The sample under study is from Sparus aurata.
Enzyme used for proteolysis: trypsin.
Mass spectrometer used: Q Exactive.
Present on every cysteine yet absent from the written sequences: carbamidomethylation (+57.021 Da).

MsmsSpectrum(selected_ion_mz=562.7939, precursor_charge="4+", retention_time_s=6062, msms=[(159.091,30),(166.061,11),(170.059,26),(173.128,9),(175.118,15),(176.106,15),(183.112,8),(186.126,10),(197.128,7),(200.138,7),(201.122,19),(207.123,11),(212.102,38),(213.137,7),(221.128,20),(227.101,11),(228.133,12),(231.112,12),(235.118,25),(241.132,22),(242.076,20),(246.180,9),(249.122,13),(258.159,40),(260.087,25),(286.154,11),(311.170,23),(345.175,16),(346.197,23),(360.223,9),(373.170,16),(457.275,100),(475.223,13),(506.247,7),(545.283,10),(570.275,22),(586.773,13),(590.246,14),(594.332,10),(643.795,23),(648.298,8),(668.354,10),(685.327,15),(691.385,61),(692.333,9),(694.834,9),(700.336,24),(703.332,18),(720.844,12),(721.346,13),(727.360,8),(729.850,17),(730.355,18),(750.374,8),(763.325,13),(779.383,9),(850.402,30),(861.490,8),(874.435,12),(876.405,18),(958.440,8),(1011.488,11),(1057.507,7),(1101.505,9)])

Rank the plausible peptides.
GSDLKPEFHQFTAVPHPNVK
Confidence in the match: 99%
Lower-ranked matches: none close

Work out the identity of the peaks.
b3-H2O (242.076); y2 (246.180); b3 (260.087); int(PNV) (311.170); a4 (345.175); y6 2+ (346.197); y3 (360.223); b4 (373.170); y4 (457.275); b9 2+ (506.247); int(PHPNV) (545.283); b10 2+ (570.275); y5 (594.332); b12-H2O 2+ (685.327); y6 (691.385); b13-H2O 2+ (720.844); b13-H2O 2+ M+1 (721.346); b7 (727.360); b13 2+ (729.850); b13 2+ M+1 (730.355); b14 2+ (779.383); y8 (861.490); b8 (874.435); b9 (1011.488)

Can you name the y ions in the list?
y2, y3, y4, y5, y6 and y8.

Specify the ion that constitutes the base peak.
mz=457.275; ion=y4; description=the last 4 residues (PNVK), charge 1+

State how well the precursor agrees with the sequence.
Expected m/z 562.7932; deviation +1.3 ppm.